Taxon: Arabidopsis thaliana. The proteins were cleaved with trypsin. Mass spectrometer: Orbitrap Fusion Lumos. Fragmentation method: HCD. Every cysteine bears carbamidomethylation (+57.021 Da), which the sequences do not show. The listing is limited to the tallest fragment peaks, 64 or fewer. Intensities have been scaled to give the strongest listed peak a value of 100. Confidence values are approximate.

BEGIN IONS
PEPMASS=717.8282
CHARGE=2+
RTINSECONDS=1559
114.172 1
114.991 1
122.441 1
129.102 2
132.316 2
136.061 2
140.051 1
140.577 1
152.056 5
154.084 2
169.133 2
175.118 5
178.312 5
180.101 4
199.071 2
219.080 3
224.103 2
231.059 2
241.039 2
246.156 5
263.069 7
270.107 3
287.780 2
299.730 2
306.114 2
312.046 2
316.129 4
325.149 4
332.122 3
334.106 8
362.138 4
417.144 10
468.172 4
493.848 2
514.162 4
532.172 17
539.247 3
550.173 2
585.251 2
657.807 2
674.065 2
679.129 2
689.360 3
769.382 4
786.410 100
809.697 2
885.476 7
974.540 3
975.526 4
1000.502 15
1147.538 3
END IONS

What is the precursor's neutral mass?
M = (m/z − 1.00728) × 2 = 1433.642 Da.

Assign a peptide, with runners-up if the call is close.
ESAM(ox)DVPSNLEAR [99%]

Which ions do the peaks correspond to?
y1 175.118
b2-H2O 199.071
internal AM(ox) 219.080
y2 246.156
internal M(ox)D 263.069
b3-H2O 270.107
internal AM(ox)D 334.106
internal M(ox)DV 362.138
b4-H2O 417.144
b5-H2O 532.172
b5 550.173
b6-CH4SO 585.251
y6 689.360
y7-NH3 769.382
y7 786.410
y8 885.476
y9 1000.502
y10 1147.538

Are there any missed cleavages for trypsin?
None.

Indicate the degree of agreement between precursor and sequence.
Calculation gives m/z 717.8301, hence an error of -2.7 ppm.

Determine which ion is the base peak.
The peak at m/z 786.410 is y7: the last 7 residues (PSNLEAR), charge 1+.